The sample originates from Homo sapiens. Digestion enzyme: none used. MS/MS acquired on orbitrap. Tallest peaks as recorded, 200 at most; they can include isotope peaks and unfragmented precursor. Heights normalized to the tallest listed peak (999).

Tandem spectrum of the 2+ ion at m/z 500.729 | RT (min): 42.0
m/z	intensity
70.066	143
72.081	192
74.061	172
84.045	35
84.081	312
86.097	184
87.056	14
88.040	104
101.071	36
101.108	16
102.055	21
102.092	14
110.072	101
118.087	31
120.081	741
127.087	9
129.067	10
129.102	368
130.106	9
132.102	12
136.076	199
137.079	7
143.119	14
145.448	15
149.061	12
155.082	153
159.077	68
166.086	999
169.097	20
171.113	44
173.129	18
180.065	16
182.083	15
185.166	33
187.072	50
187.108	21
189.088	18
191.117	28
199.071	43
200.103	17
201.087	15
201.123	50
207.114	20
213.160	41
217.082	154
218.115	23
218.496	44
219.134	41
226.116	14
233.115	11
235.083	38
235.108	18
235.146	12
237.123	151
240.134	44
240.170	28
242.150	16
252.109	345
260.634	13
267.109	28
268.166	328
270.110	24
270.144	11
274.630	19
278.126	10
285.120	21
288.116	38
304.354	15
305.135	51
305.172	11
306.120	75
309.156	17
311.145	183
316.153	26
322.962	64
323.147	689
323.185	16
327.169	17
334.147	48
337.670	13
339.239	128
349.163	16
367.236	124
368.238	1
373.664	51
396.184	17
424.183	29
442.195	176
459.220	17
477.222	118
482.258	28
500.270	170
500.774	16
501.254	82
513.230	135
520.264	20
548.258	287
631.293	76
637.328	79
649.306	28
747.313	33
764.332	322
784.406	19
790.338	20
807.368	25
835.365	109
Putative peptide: NHAPGATDAF
Estimated confidence: 99%
Chemical formula: C43H61N13O15
Monoisotopic mass: 999.4410 Da
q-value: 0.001
Measured neutral mass: 999.443 Da
Peak annotations:
70.066  imm P
74.061  imm T
87.056  a1
88.040  imm D
101.071  GA-CO internal
110.072  imm H
120.081  imm F
127.087  PG-CO internal
129.067  GA internal
155.082  PG internal
159.077  DA-CO internal
166.086  y1
169.097  AP internal
187.072  DA internal
189.088  TD-CO internal
199.071  TD-H2O internal
217.082  TD internal
235.083  b2-NH3
237.123  y2
252.109  b2
274.630  b6 2+
305.135  b3-H2O
306.120  b3-NH3
316.153  b7-H2O 2+
323.147  b3
327.169  PGAT internal
373.664  b8-H2O 2+
442.195  PGATD internal
477.222  b5
513.230  PGATDA internal
520.264  a6
548.258  b6
631.293  b7-H2O
649.306  b7
747.313  b8-NH3
764.332  b8
835.365  b9